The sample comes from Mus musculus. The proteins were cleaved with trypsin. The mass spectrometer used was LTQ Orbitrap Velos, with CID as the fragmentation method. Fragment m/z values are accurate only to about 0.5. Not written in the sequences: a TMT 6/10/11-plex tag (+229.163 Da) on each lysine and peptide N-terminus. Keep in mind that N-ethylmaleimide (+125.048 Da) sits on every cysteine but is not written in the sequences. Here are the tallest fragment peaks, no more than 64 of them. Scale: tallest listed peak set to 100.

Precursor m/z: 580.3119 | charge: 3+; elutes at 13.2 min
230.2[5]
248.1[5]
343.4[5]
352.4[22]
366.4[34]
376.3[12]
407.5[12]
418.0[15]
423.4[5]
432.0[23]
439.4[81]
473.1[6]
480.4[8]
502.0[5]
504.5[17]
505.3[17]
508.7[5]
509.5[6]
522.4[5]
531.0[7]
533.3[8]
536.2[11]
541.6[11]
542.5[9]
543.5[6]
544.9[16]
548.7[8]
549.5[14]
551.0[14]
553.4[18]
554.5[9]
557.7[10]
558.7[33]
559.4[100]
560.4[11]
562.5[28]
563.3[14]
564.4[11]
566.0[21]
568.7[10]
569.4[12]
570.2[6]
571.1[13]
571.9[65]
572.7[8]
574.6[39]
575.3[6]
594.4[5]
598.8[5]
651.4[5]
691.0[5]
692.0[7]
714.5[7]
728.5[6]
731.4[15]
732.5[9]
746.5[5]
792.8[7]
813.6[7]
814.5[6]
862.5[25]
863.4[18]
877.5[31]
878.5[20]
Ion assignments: y1 +K (376.3), y3 +M[+15.9949]Q (651.4), y5 +PE (877.5), y5^2+ (439.4), b1 +I (343.4), b3 +HN (594.4), b4 +H (731.4), b4^2+ (366.4), b5 +M (862.5), b5^2+ (432.0), b7^2+ +PE (544.9), b2 or b6^2+ (480.4), prec-H2O^3+ (574.6), b4 isotope (732.5), b5 isotope (863.4), y5 isotope (878.5)
Assignment: IHNHMPEM[+15.9949]QK (0.99)
Chemical formula: C69[13C]8H125N19[15N]2O20S2; Calculated monoisotopic mass: 1737.9060 Da; Precursor mass error: +4.5 ppm; Bonds covered: 6 of 9; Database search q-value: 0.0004; Precursor neutral mass: 1737.914 Da